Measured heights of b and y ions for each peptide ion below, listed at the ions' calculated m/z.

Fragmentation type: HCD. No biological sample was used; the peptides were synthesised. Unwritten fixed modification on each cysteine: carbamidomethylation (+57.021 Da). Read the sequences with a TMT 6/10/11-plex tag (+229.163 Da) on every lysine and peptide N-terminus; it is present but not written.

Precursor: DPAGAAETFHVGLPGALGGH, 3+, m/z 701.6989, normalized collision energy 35
156.077	100	y1
213.098	31	y2
270.120	46	y3
345.197	44	b1
383.204	23	y4
454.241	7	y5
507.778	16	y11(2+)
511.262	7	y6
570.308	9	b4
608.315	87	y7
613.804	85	b10(2+)
631.836	3	y13(2+)
641.346	28	b5
663.338	33	b11(2+)
691.849	68	b12(2+)
712.383	21	b6
721.399	8	y8
748.391	43	b13(2+)
778.421	33	y9
825.428	13	b15(2+)
841.425	30	b7
860.946	12	b16(2+)
877.489	21	y10
917.488	9	b17(2+)
942.473	34	b8
945.999	3	b18(2+)
974.510	9	b19(2+)
1014.548	9	y11
1089.541	55	b9
1161.616	2	y12
1226.600	4	b10

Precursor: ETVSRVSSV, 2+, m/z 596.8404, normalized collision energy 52
118.086	13	y1
205.118	24	y2
292.150	4	y3
359.213	61	b1
391.219	1	y4
401.735	8	b5(2+)
451.269	1	b6(2+)
460.260	100	b2
494.785	2	b7(2+)
538.301	2	b8(2+)
547.320	11	y5
559.329	48	b3
634.352	7	y6
646.361	23	b4
733.420	2	y7
834.468	6	y8

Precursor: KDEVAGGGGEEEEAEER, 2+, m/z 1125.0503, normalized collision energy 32
175.119	69	y1
304.162	59	y2
433.204	6	y3
504.241	46	y4
586.837	3	b8(2+)
587.428	29	b1
615.348	4	b9(2+)
633.284	30	y5
679.869	11	b10(2+)
702.455	100	b2
744.391	9	b11(2+)
762.326	26	y6
808.912	20	b12(2+)
831.498	37	b3
873.433	31	b13(2+)
891.369	25	y7
908.952	18	b14(2+)
930.566	39	b4
1001.603	25	b5
1037.995	17	b16(2+)
1058.625	12	b6
1077.433	10	y9
1115.646	11	b7
1134.455	11	y10
1172.668	8	b8
1191.476	13	y11
1229.689	6	b9
1248.497	37	y12
1319.535	36	y13
1358.732	16	b10
1418.603	26	y14
1487.774	13	b11
1547.646	59	y15
1616.817	13	b12
1662.672	21	y16
1745.859	14	b13
1816.896	4	b14
1945.939	11	b15

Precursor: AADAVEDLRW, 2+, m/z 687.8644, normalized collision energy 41
205.097	7	y1
301.207	29	b1
361.198	8	y2
372.244	16	b2
474.282	100	y3
487.271	92	b3
558.308	71	b4
585.819	2	b9(2+)
589.309	8	y4
657.377	36	b5
718.352	2	y5
786.419	16	b6
817.420	4	y6
888.457	25	y7
901.446	57	b7
1003.484	3	y8
1074.521	3	y9

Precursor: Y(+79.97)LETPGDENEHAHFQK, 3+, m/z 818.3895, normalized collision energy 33
376.276	10	y1
394.734	8	y4(2+)
430.253	5	y5(2+)
473.200	5	b1
498.782	13	y6(2+)
504.334	17	y2
563.304	3	y7(2+)
586.284	3	b2
620.325	6	y8(2+)
651.403	24	y3
684.847	12	y9(2+)
715.327	8	b3
742.360	1	y10(2+)
770.871	1	y11(2+)
788.462	30	y4
797.835	11	b11(2+)
816.374	16	b4
819.397	100	y12(2+)
833.353	13	b12(2+)
859.499	15	y5
869.921	4	y13(2+)
901.883	7	b13(2+)
934.442	1	y14(2+)
975.417	2	b14(2+)
990.984	3	y15(2+)
996.558	3	y6
1039.446	2	b15(2+)
1085.475	9	b7
1214.518	3	b8
1328.561	2	b9
1457.604	7	b10
1594.662	1	b11

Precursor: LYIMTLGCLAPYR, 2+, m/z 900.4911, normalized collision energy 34
175.119	26	y1
338.182	1	y2
343.254	100	b1
435.235	27	y3
506.318	73	b2
619.402	46	b3
750.442	24	b4
779.387	6	y6
836.408	24	y7
851.490	22	b5
949.492	11	y8
964.574	11	b6
1021.595	7	b7
1050.540	17	y9
1181.581	33	y10
1294.710	22	b9
1365.747	9	b10
1457.728	22	y12
1625.863	2	b12

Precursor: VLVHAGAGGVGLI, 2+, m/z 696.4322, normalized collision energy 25
245.186	1	y2
302.207	1	y3
329.239	2	b1
401.276	1	y4
403.758	1	b6(2+)
439.276	4	b7(2+)
442.323	1	b2
467.787	5	b8(2+)
496.298	25	b9(2+)
515.319	3	y6
541.391	4	b3
545.832	61	b10(2+)
574.343	77	b11(2+)
630.885	100	b12(2+)
643.377	2	y8
678.450	8	b4
714.414	4	y9
749.487	4	b5
806.509	1	b6
851.473	1	y10
877.546	3	b7
934.567	1	b8
991.589	1	b9

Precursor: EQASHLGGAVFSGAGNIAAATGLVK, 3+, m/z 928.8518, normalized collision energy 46
359.213	16	b1
376.276	60	y1
391.703	86	b5(2+)
448.245	24	b6(2+)
475.344	27	y2
476.756	40	b7(2+)
487.271	26	b2
505.267	100	b8(2+)
540.785	64	b9(2+)
558.308	40	b3
588.428	6	y3
590.320	13	b10(2+)
645.341	98	b4
645.450	14	y4
663.854	4	b11(2+)
707.370	1	b12(2+)
735.881	2	b13(2+)
746.497	11	y5
782.399	42	b5
817.534	9	y6
888.572	7	y7
895.484	10	b6
952.505	6	b7
959.609	5	y8
1009.526	9	b8
1080.564	9	b9
1179.632	3	b10

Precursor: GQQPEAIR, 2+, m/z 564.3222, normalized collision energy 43
175.119	100	y1
287.192	20	b1
288.203	8	y2
359.240	34	y3
415.250	49	b2
421.230	1	y7(2+)
488.283	2	y4
543.309	100	b3
585.336	24	y5
640.362	2	b4
713.394	5	y6
769.404	42	b5
840.441	20	b6
841.453	10	y7

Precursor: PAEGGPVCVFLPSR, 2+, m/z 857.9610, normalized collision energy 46
175.119	58	y1
262.151	6	y2
327.223	5	b1
359.204	39	y3
398.260	33	b2
472.288	15	y4
527.303	36	b3
566.303	2	y10(2+)
584.324	23	b4
619.356	9	y5
641.346	100	b5
659.335	1	y12(2+)
718.425	7	y6
738.398	10	b6
837.467	37	b7
878.455	5	y7
997.497	21	b8
1074.576	2	y9
1096.566	5	b9
1131.598	2	y10
1188.619	10	y11
1243.634	2	b10
1317.662	2	y12
1388.699	2	y13

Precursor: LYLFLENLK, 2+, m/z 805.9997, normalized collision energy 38
343.254	100	b1
376.276	60	y1
489.360	20	y2
506.318	67	b2
603.403	23	y3
619.402	41	b3
732.445	18	y4
766.470	25	b4
845.529	14	y5
879.554	10	b5
992.598	14	y6
1008.597	10	b6
1105.682	8	y7
1122.640	7	b7
1235.724	2	b8
1268.745	6	y8

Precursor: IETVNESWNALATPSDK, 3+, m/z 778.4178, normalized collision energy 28
338.197	18	y4(2+)
376.276	15	y1
388.721	8	y5(2+)
491.303	4	y2
573.345	4	b3
578.335	9	y3
672.413	10	b4
675.387	100	y4
776.435	43	y5
786.456	8	b5
847.472	35	y6
915.498	19	b6
960.556	11	y7
1002.531	25	b7
1188.610	5	b8
1373.690	8	b10